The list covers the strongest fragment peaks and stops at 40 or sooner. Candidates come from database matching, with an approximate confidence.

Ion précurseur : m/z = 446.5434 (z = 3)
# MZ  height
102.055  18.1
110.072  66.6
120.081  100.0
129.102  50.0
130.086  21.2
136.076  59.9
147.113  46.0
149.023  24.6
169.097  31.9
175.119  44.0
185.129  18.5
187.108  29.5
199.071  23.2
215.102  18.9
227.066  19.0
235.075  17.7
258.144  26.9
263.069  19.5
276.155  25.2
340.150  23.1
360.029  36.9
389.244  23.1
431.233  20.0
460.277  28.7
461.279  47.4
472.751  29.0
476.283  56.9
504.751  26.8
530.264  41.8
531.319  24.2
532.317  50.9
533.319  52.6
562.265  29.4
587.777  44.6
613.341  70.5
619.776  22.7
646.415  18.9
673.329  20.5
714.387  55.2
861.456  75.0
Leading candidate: VDDM(ox)FTHSLTR
Confidence: very high
Modifications: oxidation on M4 | Calculated mass: 1336.6082 Da | Precursor error: +0.2 ppm | Share of listed intensity explained: 53% | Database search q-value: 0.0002 | Order not fixed by the main ion series: S8-T10
Fragment ions:
m/z 120.081: imm. F
m/z 861.456: y(7)
m/z 613.341: y(5)
m/z 110.072: imm. H
m/z 476.283: y(4)
m/z 714.387: y(6)
m/z 587.777: y(10)-64(2+)
m/z 175.119: y(1)
m/z 530.264: y(9)-64(2+)
m/z 187.108: a(2)
m/z 562.265: y(9)(2+)
m/z 472.751: y(8)-64(2+)
m/z 504.751: y(8)(2+)
m/z 619.776: y(10)(2+)
m/z 431.233: y(7)(2+)
m/z 263.069: internal DM(ox)
m/z 215.102: b(2)
m/z 235.075: internal DM(ox)-28

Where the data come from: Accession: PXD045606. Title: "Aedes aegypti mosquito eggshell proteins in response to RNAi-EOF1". The sample was taken from Aedes aegypti aegypti. Experimental condition: material: eggshell from mature ovarian follicles; extract: 6 M guanidine hydrochloride extraction, gel band; time: 4 days after blood meal. Proteolytic enzyme: trypsin. Tandem mass spectra were obtained on Q Exactive Plus.